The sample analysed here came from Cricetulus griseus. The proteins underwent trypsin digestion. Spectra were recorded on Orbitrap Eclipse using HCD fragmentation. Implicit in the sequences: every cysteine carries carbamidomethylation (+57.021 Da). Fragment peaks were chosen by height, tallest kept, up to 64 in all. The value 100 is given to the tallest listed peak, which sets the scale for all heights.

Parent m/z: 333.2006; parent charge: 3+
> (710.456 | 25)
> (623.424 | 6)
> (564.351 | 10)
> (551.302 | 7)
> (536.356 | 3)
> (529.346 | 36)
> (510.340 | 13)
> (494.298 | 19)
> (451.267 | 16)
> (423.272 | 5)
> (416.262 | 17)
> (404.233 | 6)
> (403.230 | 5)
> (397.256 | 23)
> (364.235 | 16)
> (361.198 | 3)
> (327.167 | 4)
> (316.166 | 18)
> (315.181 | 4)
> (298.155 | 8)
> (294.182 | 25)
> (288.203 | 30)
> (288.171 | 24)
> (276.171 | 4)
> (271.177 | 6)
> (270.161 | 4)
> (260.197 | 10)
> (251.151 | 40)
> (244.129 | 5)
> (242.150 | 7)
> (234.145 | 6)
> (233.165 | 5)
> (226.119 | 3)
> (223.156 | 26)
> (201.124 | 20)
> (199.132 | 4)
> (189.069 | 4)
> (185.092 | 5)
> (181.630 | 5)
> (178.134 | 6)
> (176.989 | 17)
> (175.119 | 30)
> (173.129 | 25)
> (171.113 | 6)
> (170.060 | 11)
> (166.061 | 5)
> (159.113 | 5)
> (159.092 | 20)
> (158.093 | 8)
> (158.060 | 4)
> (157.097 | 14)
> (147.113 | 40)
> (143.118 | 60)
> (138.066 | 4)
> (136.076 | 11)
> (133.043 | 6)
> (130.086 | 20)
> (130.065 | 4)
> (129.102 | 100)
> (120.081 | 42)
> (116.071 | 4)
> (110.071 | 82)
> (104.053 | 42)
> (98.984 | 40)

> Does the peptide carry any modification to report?
The answer is no.

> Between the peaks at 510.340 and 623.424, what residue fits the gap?
It works out to 113.084, which fits leucine or isoleucine (L/I) (residue mass 113.084).

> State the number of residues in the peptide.
9 amino acid residues.

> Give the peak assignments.
y1 +K = 147.113; y2 +L = 260.197; y3 +H = 397.256; y3++ = 199.132; y4 +I = 510.340; y5 +L = 623.424; y6 +S = 710.456; b2 +MG = 189.069; y1-H2O = 129.102; y1-NH3 = 130.086; internal GVS-H2O = 226.119; internal GVS = 244.129; internal LIH = 364.235; internal SLIH = 451.267; imm. M = 104.053; imm. H = 110.071

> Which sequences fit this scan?
MGVSLIHLK
Assignment confidence: 99%

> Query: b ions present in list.
b2.

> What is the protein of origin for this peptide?
alpha-1,2-Mannosidase (Edem3, A0A8C2LLA7), residues 596 to 604 (other genes whose proteins hold it: 1).